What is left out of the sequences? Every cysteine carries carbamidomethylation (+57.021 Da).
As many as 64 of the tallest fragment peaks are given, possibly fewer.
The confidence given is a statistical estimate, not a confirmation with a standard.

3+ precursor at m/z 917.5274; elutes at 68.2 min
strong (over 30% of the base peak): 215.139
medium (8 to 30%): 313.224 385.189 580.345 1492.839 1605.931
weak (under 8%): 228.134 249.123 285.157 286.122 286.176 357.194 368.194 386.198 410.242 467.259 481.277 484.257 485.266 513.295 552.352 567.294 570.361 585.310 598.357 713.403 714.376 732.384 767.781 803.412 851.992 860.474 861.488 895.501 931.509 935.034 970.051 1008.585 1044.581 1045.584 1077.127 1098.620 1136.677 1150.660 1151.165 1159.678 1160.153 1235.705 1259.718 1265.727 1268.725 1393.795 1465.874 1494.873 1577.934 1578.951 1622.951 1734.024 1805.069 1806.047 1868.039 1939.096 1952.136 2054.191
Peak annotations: {"215.14": "y2", "286.18": "y3", "1077.13": "y21²⁺", "228.13": "b3", "598.36": "b7", "1235.71": "b13", "1393.80": "b15", "1492.84": "b16", "1605.93": "b17", "1734.02": "b18", "1159.68": "b24²⁺", "1268.73": "b26²⁺", "1939.10": "y19-H2O", "970.05": "y19-H2O²⁺", "481.28": "b6-H2O", "580.35": "b7-H2O", "1150.66": "b24-H2O²⁺", "1151.17": "b24-NH3²⁺", "1259.72": "b26-H2O²⁺", "570.36": "a7", "1577.93": "a17", "249.12": "TF internal", "285.16": "GGIG internal", "286.12": "PGM internal", "385.19": "PGMV internal", "484.26": "PGMVV internal", "585.31": "PGMVVT internal", "1578.95": "a17 M+1"}
Ranking:
  IGGIGTVPVGRVETGVLKPGMVVTFAPV, fairly confident
Modifications: none | Backbone bonds with an ion: 10 of 27 | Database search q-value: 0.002 | Cleavage: one end was not made by the enzyme | Order taken from the database: I1-G3, I4-V7, P8-E13, T14-G15, P19-T24, P27-V28

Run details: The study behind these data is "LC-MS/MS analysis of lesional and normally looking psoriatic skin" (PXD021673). The sample was prepared from Homo sapiens. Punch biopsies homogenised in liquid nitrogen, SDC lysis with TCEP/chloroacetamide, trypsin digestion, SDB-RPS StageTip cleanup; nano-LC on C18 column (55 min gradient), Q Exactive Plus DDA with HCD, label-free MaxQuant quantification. Sample details: material: healthy skin; clinical group: healthy volunteer. Proteins were proteolysed with trypsin. Fragmented by HCD.